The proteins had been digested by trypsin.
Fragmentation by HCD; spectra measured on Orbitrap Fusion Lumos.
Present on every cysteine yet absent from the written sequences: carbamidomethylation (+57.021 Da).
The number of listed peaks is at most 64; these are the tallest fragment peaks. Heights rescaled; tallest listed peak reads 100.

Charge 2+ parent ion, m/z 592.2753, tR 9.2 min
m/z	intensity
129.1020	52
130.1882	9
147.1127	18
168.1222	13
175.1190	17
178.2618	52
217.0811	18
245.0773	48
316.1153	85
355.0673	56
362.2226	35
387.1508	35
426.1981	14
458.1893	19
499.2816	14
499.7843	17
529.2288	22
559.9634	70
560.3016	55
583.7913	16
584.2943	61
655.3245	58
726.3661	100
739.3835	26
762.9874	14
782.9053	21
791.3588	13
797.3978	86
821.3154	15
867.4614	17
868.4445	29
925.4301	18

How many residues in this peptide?
The peptide has 13 residues.

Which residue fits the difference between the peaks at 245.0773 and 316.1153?
The gap comes to 71.0380. The residue that fits is alanine (A), residue mass 71.0371.

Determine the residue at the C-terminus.
Residue: arginine (R).

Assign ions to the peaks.
m/z 175.1190: y1
m/z 217.0811: a2
m/z 245.0773: b2
m/z 316.1153: b3
m/z 387.1508: b4
m/z 458.1893: b5
m/z 529.2288: b6
m/z 584.2943: y6
m/z 655.3245: y7
m/z 726.3661: y8
m/z 797.3978: y9
m/z 868.4445: y10

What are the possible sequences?
DEAAAAASGAGHR, very high, 99%

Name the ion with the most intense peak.
That peak, m/z 726.3661, is y8: the last 8 residues (AASGAGHR), charge 1+.